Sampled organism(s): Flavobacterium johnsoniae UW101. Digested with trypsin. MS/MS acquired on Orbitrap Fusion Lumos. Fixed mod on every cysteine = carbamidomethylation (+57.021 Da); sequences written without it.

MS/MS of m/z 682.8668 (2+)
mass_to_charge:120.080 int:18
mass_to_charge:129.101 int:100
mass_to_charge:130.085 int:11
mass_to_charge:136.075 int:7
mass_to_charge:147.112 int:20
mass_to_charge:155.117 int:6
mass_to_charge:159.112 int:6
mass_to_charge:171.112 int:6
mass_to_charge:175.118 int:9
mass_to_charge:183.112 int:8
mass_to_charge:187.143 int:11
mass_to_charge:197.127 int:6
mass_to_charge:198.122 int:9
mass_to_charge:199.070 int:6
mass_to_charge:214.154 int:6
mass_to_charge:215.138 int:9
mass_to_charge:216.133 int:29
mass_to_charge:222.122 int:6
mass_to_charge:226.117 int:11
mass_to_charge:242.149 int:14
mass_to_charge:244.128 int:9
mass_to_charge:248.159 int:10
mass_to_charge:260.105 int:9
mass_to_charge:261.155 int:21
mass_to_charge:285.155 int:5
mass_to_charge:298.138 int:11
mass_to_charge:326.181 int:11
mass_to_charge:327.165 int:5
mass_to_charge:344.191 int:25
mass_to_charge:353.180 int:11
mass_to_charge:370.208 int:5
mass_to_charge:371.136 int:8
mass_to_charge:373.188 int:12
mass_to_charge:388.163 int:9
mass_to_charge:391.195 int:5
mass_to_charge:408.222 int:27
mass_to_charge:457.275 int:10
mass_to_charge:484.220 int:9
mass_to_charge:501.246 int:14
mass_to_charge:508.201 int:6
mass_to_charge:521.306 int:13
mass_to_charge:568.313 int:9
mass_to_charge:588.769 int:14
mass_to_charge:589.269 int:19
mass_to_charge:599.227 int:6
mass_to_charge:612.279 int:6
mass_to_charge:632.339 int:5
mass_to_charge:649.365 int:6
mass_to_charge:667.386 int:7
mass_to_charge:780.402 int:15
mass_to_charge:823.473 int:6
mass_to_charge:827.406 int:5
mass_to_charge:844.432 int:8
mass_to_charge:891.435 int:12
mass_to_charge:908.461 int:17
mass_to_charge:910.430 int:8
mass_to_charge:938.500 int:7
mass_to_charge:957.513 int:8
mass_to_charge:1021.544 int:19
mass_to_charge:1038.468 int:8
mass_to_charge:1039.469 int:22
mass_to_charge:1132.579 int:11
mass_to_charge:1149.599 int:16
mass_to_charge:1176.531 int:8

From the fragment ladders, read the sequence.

For the precursor at m/z 682.8668 in charge state 2+, the neutral mass is 1363.719 Da.

The y-ion series, read from the C-terminus, with a start of 19.018 (water plus a proton):
y1 147.112: +128.094 = K
y2 261.155: +114.043 = N
y3 408.222: +147.067 = F
y4 521.306: +113.084 = L/I
y5 649.365: +128.059 = Q
y6 780.402: +131.037 = M
y7 908.461: +128.059 = Q
y8 1021.544: +113.083 = L/I
y9 1149.599: +128.055 = Q
The gap from the last y ion to the whole peptide (MH+) is 215.13, which corresponds to a gap, perhaps K + S

Start at 1.007 (a proton) and follow the b series from the N-terminus:
b2 216.133: +215.126 = a gap, perhaps K + S
b3 344.191: +128.058 = Q
b4 457.275: +113.084 = L/I
b ion 844.432: +387.157 = a gap of unknown composition
b ion 957.513: +113.081 = L/I
Last b ion to MH+ minus water: 389.20 = a gap of unknown composition

These singly charged ions give only part of the sequence: <gap 215.126>QLQMQLFNK. L is written for L/I.

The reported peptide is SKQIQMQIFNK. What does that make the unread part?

SK weighs 215.127, for the gap of 215.126.
Calculated mass 1363.728 Da; observed 1363.719 Da.

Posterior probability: 99%
Assigned peaks: F immonium 120.08; y1-H2O 129.10; y1-NH3 130.09; y1 147.11; b2-H2O 198.12; internal QI-CO 214.15; b2 216.13; internal QI 242.15; y2-NH3 244.13; internal QM 260.11; y2 261.16; b3-H2O 326.18; b3-NH3 327.17; b3 344.19; internal QIQ 370.21; internal IQM 373.19; internal QMQ 388.16; y3-NH3 391.20; y3 408.22; b4 457.28; internal QIQM 501.25; y4 521.31; y5-NH3 632.34; y5 649.37; y6 780.40; b7-NH3 827.41; b7 844.43; y7-NH3 891.44; y7 908.46; b8 957.51; y8 1021.54; y9-NH3 1132.58; y9 1149.60